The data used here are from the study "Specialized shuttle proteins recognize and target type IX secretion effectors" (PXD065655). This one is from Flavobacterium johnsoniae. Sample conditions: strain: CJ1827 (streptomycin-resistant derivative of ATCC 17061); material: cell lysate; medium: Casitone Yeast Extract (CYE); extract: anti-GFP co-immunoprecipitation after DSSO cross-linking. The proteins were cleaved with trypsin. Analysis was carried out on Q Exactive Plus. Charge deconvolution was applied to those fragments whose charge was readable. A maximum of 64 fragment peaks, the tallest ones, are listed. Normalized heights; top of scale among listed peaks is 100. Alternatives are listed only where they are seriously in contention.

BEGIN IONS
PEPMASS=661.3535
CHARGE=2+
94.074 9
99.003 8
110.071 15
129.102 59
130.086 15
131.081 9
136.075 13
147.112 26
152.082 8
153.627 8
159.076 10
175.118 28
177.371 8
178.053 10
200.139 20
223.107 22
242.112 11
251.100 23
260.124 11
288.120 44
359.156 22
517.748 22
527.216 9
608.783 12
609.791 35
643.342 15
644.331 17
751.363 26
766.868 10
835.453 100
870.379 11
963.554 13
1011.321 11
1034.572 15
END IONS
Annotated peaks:
129.102 y1-18
130.086 y1-17
131.081 a1
136.075 Imm-Y
147.112 y1
159.076 b1
200.139 int. AK
223.107 int. SY-28
251.100 int. SY
260.124 a2
288.120 b2
359.156 b3
835.453 y7
963.554 y8
1034.572 y9
Proposed sequence: [Carbamidomethyl]-TEAKPVEISYK - 60%; else TE[Carbamidomethyl]AKPVEISYK - 20%; else something else - 20%
Organism: Flavobacterium johnsoniae | Observed mass: 1320.692 Da